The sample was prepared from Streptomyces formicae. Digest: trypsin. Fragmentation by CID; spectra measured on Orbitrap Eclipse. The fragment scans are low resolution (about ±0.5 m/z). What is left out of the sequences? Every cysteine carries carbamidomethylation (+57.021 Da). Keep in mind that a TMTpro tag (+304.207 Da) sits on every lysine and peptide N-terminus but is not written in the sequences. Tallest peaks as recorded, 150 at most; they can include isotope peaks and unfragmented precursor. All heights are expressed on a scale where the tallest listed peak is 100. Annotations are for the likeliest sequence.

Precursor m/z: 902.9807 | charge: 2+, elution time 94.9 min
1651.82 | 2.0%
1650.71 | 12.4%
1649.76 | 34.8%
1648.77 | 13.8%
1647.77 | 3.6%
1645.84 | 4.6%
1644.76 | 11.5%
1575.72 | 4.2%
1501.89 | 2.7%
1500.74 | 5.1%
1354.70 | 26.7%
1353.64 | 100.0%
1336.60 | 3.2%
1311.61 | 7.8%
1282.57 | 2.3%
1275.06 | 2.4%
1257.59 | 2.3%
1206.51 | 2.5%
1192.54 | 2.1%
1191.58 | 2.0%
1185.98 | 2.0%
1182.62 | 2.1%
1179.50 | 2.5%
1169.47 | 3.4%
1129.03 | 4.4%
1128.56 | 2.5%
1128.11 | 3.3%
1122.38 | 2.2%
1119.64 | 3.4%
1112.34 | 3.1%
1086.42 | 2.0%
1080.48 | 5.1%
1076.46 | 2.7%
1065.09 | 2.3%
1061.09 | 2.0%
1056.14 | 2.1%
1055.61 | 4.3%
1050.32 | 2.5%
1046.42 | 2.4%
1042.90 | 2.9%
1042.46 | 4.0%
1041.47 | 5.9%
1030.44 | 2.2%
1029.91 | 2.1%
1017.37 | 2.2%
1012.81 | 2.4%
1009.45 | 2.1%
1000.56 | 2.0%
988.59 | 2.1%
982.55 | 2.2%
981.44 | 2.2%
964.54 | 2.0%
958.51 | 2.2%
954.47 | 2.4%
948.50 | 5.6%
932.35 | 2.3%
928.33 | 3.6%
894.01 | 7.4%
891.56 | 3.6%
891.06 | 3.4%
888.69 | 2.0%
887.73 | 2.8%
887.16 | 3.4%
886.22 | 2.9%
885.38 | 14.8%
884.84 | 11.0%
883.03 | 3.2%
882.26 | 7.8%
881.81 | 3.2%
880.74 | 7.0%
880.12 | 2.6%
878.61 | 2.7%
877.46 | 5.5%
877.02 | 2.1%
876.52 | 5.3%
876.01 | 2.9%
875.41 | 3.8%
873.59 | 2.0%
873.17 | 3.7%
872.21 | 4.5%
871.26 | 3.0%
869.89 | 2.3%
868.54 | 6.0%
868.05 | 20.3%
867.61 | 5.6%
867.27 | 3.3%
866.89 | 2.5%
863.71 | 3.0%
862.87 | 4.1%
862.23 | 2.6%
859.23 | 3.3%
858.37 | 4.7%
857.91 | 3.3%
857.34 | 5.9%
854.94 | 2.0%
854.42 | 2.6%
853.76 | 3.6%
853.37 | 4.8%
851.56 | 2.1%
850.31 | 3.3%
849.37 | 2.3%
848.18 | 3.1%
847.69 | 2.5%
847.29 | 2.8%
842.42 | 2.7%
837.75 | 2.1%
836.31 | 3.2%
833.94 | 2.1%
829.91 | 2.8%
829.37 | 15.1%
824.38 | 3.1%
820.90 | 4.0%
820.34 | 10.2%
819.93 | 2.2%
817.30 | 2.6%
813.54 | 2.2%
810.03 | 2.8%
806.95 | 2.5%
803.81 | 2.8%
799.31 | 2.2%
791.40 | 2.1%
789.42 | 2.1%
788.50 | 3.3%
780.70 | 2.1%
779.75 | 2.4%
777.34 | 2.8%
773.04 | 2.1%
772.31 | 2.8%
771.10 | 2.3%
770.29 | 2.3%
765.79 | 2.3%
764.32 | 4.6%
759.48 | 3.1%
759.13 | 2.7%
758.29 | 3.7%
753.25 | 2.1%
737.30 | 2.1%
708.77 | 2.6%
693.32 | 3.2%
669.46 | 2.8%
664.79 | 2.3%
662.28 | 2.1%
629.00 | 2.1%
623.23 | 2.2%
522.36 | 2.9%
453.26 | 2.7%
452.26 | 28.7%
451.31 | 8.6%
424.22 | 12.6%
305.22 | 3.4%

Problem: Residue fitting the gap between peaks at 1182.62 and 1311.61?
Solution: Observed difference: 128.99. Matching residue: glutamate (E). Residue mass: 129.04.

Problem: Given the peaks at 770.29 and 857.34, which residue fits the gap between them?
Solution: The gap is 87.05, which matches serine (S), residue mass 87.03.

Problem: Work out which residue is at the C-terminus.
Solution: F, that is, phenylalanine.

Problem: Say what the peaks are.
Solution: 623.23 is y5+, 770.29 is y6+ +F, 857.34 is y7+ +S, 928.33 is y8+ +A, 1041.47 is y9+ +L, 1169.47 is y11+ +GA, 1353.64 is y13+ +PS, 452.26 is b1+ +F, 693.32 is b4+ +PSG, 764.32 is b5+ +A, 877.46 is b6+ +L, 948.50 is b7+ +A, 1182.62 is b9+ +SF, 1311.61 is b10+ +E, 820.34 is b13++ +ATR, 1336.60 is y13-NH3+, 424.22 is a1+, 453.26 is b1+ M+1, 878.61 is b6+ M+1, 1042.46 is y9+ M+1, 1354.70 is y13+ M+1

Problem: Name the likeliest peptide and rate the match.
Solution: FPSGALASFEATRF, 0.99

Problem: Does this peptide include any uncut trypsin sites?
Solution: No cut occurred after R13, so the count is 1.

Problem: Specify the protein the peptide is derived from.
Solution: Oxidoreductase (KY5_6929, A0A291QK96), residues 274 to 287.

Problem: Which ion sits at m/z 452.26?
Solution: Assignment for m/z 452.26: b1+, i.e. the first residue (F), charge 1+.

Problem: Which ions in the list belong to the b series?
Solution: b1, b4, b5, b6, b7, b9, b10 and b13.